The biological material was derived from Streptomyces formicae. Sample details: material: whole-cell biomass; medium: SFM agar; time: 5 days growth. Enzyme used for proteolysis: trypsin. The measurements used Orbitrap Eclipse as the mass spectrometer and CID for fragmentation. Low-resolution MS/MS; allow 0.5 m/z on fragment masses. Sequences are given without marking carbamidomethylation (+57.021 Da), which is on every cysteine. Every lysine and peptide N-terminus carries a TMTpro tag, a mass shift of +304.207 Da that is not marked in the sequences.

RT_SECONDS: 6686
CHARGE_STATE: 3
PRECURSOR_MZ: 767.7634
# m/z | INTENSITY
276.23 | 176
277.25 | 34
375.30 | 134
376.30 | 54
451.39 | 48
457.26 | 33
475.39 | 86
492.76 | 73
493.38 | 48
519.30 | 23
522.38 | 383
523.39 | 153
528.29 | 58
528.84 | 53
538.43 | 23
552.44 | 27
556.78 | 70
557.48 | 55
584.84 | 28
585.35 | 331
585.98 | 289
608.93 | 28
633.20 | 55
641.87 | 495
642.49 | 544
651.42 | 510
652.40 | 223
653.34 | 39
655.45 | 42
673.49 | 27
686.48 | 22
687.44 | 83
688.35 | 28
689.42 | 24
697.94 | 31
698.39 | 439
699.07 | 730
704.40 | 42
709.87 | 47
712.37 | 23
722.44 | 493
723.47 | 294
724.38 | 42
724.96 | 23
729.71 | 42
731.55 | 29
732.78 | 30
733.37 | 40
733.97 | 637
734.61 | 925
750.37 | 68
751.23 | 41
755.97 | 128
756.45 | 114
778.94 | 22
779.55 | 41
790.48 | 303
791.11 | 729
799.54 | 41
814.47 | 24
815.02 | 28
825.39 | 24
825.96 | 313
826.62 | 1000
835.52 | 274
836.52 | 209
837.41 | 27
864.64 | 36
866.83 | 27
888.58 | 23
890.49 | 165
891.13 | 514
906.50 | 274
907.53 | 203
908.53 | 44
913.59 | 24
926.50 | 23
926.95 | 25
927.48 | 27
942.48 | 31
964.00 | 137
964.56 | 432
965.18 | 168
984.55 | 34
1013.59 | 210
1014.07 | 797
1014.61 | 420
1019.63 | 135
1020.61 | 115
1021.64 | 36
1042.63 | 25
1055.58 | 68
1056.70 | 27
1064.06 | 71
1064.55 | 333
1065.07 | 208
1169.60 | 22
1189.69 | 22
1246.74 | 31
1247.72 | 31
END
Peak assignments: {"y2": 276.23, "y3": 375.30, "b2": 475.39, "y4": 522.38, "y4 M+1": 523.39, "b10++": 585.35, "b11++": 641.87, "y5": 651.42, "y5 M+1": 652.40, "b4": 687.44, "b4 M+1": 688.35, "b12++": 698.39, "y6-H2O": 704.40, "y6": 722.44, "y6 M+1": 723.47, "b13++": 733.97, "a5": 756.45, "b14++": 790.48, "b15++": 825.96, "y7": 835.52, "y8-H2O": 888.58, "b16++": 890.49, "y8": 906.50, "y8 M+1": 907.53, "b6": 913.59, "b17++ or y19++": 964.00, "b7": 984.55, "b18++": 1013.59, "y9": 1019.63, "b8": 1055.58, "b8 M+1": 1056.70, "b19++": 1064.55, "b10": 1169.60, "y11": 1189.69, "y12": 1246.74}
First choice: AVPDPEAAGGLLALAEFVTR [almost certain]
Calculated mass: 2300.2701 Da
Protein: Octaprenyl-diphosphate synthase (KY5_5380, A0A291QFR2)
Protein positions: 340-359
Observed mass: 2300.268 Da
Residues whose order the peaks leave open: A1-V2, P3-D4, P5-E6